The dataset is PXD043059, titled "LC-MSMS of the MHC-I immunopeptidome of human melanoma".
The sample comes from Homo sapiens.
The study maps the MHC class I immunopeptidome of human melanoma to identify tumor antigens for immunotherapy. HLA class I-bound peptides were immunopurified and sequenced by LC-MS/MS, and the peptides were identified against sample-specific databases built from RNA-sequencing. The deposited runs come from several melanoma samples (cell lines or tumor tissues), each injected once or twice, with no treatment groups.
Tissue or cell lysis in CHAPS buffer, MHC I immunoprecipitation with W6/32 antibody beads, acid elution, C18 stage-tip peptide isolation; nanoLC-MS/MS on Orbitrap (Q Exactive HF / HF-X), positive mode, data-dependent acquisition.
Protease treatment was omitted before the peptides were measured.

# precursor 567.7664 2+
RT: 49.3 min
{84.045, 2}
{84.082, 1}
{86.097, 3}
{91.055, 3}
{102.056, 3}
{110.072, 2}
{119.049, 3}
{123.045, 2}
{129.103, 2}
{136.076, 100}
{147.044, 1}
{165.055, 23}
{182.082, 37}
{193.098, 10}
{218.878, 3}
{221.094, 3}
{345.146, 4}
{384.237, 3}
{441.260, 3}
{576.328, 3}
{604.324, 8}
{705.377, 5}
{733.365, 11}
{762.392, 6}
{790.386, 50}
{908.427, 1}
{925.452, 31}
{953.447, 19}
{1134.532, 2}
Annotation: y1 182.082 | y2 345.146 | b3 384.237 | b4 441.260 | b5 604.324 | b6 733.365 | b7 790.386 | b8 953.447 | a5 576.328 | a7 762.392 | a8 925.452 | prec 1134.532 | int(GY-CO) 193.098 | int(GY) 221.094 | imm(E-H2O) 84.045 | imm(E) 102.056 | imm(Y) 136.076
Rank 1: RVQGYEGYY (99%)
Chemical formula: C52H71N13O16
Precursor mass error: +3.6 ppm
Cleavages seen: 6 of 8
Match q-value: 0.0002
Protein's organism: Homo sapiens
Neutral mass: 1133.518 Da
Residues the ladder does not order: R1-Q3